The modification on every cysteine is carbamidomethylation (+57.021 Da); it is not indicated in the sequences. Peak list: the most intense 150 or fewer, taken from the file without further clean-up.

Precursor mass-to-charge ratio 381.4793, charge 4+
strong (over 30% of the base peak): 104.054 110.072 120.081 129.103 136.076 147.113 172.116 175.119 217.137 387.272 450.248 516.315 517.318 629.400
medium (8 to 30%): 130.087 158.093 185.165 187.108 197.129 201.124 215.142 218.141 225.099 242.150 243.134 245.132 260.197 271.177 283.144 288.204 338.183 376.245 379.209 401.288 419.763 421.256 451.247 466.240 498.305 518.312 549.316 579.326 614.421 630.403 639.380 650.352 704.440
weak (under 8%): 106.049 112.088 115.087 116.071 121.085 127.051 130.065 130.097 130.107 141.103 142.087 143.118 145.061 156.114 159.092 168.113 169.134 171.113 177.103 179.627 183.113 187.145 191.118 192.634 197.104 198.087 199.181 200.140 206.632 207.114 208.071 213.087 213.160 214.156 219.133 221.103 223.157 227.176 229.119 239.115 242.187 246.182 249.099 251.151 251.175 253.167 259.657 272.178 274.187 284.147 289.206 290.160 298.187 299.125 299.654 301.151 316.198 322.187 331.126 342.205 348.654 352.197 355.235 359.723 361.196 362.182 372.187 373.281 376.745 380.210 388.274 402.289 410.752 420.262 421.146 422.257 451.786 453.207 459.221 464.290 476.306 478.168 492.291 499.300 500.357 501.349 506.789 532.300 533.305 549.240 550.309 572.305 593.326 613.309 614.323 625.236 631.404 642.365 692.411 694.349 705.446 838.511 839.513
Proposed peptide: LKGSADLSHIQIIK
Estimated probability: 90%
Mods: none; Elemental formula: C68H119N19O20; Precursor error: +0.1 ppm; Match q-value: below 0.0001; Taxon: Neurospora crassa; Measured neutral mass: 1521.888 Da
Marked peaks:
y1-H2O	129.103
Imm-H	110.072
y1	147.113
y1-NH3	130.087
y7 2+	419.763
y2	260.197
y6 2+	376.245
y5	614.421
y3	373.281
b6	572.305
y7 2+ isotope	420.262
b3-H2O 2+	141.103
b2	242.187
y3 2+	187.145
y4 2+	251.175
y7	838.511
y7 isotope	839.513
y8 2+	476.306
y6 2+ isotope	376.745
y7-H2O 2+	410.752

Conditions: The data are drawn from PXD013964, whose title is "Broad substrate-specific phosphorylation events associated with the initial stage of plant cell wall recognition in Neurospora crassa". The sample under study is from Neurospora crassa. Conditions of this sample: strain: FGSC 2489; genotype: wild type; medium: Vogel's salts, pre-grown on 2% sucrose; treatment: D-xylose; dose: 2 mM; time: 2 minute. Proteins were subjected to digestion with trypsin. Instrument of acquisition: Q Exactive.